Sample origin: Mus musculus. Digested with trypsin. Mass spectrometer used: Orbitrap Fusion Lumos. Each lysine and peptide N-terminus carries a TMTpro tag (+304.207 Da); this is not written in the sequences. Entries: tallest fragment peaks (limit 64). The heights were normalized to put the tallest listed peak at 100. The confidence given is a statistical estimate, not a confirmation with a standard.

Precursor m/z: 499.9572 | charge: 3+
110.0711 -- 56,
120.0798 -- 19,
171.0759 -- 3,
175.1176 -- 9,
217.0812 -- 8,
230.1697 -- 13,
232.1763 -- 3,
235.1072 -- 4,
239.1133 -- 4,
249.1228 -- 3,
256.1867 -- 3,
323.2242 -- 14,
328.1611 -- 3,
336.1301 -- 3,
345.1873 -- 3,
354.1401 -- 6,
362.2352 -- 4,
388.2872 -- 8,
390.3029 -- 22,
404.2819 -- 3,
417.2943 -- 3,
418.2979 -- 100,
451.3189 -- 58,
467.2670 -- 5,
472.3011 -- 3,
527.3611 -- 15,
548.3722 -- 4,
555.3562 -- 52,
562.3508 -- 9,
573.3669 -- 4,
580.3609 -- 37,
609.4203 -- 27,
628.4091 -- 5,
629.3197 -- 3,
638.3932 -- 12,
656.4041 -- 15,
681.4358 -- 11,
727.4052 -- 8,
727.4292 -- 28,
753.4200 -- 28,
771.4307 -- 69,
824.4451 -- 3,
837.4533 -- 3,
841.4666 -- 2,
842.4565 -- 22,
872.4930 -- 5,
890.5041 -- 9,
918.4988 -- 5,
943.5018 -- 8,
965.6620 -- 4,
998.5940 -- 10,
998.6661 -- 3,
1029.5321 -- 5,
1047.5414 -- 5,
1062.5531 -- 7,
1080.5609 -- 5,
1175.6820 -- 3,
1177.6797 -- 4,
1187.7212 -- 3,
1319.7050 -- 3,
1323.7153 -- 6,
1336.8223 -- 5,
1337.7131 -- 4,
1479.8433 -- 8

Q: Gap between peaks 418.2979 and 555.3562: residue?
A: The gap is 137.0583, which matches histidine (H), residue mass 137.0589.

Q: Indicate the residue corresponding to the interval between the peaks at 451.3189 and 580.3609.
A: The observed gap, 129.0420, agrees with the residue mass of glutamate (E), 129.0426.

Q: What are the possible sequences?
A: IHTDFEK, 0.99

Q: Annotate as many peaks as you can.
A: Imm-H at 110.07, Imm-F at 120.08, int TD at 217.08, int HT at 239.11, int HTD-18 at 336.13, int HTD at 354.14, a1 at 390.30, b1 at 418.30, y1 at 451.32, a2 at 527.36, b2 at 555.36, y2-18 at 562.35, y2 at 580.36, a3 at 628.41, b3-18 at 638.39, b3 at 656.40, y3 at 727.43, b4-18 at 753.42, b4 at 771.43, y4-18 at 824.45, y4 at 842.46, a5 at 890.50, b5 at 918.50, y5 at 943.50, b6-18 at 1029.53, b6 at 1047.54, y6-18 at 1062.55, y6 at 1080.56

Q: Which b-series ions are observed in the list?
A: b1, b2, b3, b4, b5 and b6.

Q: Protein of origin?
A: Obg-like ATPase 1 (Ola1, Q9CZ30), residues 334 to 340.

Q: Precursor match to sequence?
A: Since the calculated m/z is 499.9568, the error works out to +0.9 ppm.

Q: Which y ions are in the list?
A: y1, y2, y3, y4, y5 and y6.